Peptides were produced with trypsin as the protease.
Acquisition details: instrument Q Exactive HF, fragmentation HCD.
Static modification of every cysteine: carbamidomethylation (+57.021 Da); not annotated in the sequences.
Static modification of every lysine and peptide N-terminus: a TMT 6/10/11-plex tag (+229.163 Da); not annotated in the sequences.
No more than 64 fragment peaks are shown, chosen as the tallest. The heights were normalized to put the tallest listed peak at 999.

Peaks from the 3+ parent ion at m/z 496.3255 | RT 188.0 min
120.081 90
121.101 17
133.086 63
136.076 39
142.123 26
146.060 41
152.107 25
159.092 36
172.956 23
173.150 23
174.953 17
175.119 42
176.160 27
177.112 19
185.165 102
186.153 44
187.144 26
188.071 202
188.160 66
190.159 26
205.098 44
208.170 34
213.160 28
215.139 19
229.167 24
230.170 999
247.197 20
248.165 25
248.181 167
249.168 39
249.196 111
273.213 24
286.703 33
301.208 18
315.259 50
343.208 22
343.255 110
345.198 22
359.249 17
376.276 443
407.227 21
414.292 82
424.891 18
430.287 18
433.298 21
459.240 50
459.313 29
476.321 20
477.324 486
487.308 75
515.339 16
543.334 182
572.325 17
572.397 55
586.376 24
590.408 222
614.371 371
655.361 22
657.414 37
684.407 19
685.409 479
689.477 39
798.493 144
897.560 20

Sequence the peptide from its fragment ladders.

Given a precursor m/z of 496.3255 and a charge of 3+, the neutral mass equals 1485.955 Da.

Start at 19.018 (water plus a proton) and follow the y series from the C-terminus:
y1 376.276: +357.258 = K(+229.16)
y2 477.324: +101.048 = T
y3 590.408: +113.084 = L/I
y4 689.477: +99.069 = V
Beyond the last y ion, up to the whole peptide (MH+): 797.48 = an unread stretch

b ladder (N-terminus first), start = proton (1.007):
b1 343.255: +342.248 = L/I with the terminal +229.16
b2 414.292: +71.037 = A
b3 543.334: +129.042 = E
b4 614.371: +71.037 = A
b5 685.409: +71.038 = A
b6 798.493: +113.084 = L/I
b7 897.560: +99.067 = V
Gap between the last b ion and the whole peptide (MH+, less water): 571.39 = an unread stretch

The matched peptide is LAEAALVLTK, calculated mass 1485.954 Da. These steps cannot tell L from I.

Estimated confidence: 99%
Interpreted peaks: 230.170 [whole tag]; 477.324 [y2]; 685.409 [b5]; 376.276 [y1]; 614.371 [b4]; 590.408 [y3]; 543.334 [b3]; 798.493 [b6]; 343.255 [b1]; 185.165 [LV-CO internal]; 414.292 [b2]; 572.397 [y3-H2O]; 315.259 [a1]; 689.477 [y4]; 657.414 [a5]; 286.703 [y3-H2O++]; 459.313 [y2-H2O]; 213.160 [LV internal]; 187.144 [LT-CO internal]; 586.376 [a4]; 897.560 [b7]; 215.139 [LT internal]; 359.249 [y1-NH3]; 515.339 [a3]